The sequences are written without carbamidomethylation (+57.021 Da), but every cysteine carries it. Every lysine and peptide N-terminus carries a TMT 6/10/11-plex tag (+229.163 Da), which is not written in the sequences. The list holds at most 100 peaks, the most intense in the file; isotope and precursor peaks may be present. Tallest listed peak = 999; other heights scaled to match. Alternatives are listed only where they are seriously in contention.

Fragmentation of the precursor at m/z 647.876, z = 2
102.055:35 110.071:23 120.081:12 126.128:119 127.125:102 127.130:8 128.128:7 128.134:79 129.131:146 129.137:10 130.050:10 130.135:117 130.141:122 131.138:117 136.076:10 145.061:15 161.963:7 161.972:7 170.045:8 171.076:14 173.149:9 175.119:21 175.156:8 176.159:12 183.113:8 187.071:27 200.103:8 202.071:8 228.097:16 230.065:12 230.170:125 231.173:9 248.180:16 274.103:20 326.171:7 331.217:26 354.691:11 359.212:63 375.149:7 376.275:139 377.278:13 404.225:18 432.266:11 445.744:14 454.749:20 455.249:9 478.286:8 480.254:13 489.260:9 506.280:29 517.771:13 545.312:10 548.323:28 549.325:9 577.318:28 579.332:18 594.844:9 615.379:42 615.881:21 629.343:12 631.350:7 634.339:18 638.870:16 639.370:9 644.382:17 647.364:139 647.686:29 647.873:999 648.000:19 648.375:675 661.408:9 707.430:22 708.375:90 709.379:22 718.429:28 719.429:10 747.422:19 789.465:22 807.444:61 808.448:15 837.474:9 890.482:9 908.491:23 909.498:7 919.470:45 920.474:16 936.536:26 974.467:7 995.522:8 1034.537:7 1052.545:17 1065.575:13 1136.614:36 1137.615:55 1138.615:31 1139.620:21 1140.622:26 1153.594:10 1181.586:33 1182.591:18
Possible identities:
1. EFAGLGDK	high, 99%
Mods: only the fixed ones | Molecular formula: C53[13C]8H97N11[15N]2O17 | Calculated mass: 1293.7334 Da | Bond coverage: 6 of 7 | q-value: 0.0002 | Stretches of unproven order: G6-D7
Labelled peaks:
y1	376.275
y3	548.323
y4	661.408
y5	718.429
y6	789.465
y7	936.536
b1	359.212
b2	506.280
b3	577.318
b4	634.339
b5	747.422
b7	919.470
y4-NH3	644.382
a1	331.217
a2	478.286
a5	719.429
prec-H2O++	638.870
prec++	647.873
immonium E	102.055
immonium F	120.081
tag ion	230.170
reporter	126.128
reporter	127.125
reporter	127.130
reporter	128.128
reporter	128.134
reporter	129.131
reporter	129.137
reporter	130.135
reporter	130.141
reporter	131.138
tag ion iso1	231.173
y1 iso1	377.278
y3 iso1	549.325
prec-H2O++ iso1	639.370
prec++ iso1	648.375
b7 iso1	920.474

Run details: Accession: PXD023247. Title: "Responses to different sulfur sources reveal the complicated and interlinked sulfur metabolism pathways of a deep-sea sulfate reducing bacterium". The sample was obtained from Oceanidesulfovibrio marinus. Recorded for this sample: run type: fraction series; strain: CS1; material: cells. The digestion used trypsin. Note that the data were acquired on Q Exactive Plus with HCD fragmentation.